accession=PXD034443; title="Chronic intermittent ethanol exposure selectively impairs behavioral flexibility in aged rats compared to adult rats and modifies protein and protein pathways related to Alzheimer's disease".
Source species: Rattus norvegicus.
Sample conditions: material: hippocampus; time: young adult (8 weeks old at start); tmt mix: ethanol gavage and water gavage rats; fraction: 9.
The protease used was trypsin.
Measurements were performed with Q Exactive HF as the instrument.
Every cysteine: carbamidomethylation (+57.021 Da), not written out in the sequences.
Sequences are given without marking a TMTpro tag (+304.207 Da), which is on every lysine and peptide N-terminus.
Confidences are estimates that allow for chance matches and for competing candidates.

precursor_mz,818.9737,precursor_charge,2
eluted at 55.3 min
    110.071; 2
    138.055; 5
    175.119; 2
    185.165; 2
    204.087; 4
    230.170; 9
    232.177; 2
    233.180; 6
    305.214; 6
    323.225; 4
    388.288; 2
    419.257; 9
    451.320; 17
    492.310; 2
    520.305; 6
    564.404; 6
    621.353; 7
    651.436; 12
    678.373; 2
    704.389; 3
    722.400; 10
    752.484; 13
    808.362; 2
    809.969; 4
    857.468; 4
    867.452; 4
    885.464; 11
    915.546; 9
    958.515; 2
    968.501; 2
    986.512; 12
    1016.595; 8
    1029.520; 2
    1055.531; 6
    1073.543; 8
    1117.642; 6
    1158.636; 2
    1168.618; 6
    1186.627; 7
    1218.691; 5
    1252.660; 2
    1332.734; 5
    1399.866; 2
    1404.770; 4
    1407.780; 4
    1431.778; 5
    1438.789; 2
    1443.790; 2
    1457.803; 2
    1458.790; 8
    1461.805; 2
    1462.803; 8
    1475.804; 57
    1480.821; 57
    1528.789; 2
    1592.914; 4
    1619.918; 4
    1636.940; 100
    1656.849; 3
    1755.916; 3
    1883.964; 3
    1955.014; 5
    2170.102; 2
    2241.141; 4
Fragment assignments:
305.214	cleaved tag
419.257	b1
451.320	y1
492.310	a2
520.305	b2
564.404	y2
621.353	b3
651.436	y3
704.389	b4-H2O
722.400	b4
752.484	y4
809.969	precursor-H2O++
857.468	a5
867.452	b5-H2O
885.464	b5
915.546	y5
958.515	a6
968.501	b6-H2O
986.512	b6
1016.595	y6
1055.531	b7-H2O
1073.543	b7
1117.642	y7
1158.636	a8
1168.618	b8-H2O
1186.627	b8
1218.691	y8
1636.940	precursor
Best candidate: NTTTYTSLK
Match probability: 99%
Alternative assignments: none in contention
Molecular formula: C60[13C]14H123N13[15N]4O23 | Calculated mass: 1635.9329 Da | Intensity explained: 55% | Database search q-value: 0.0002 | Source protein: Calcium-independent phospholipase A2-gamma (Pnpla8, D3ZRC4) | Taxon: Rattus norvegicus | Order taken from the database: none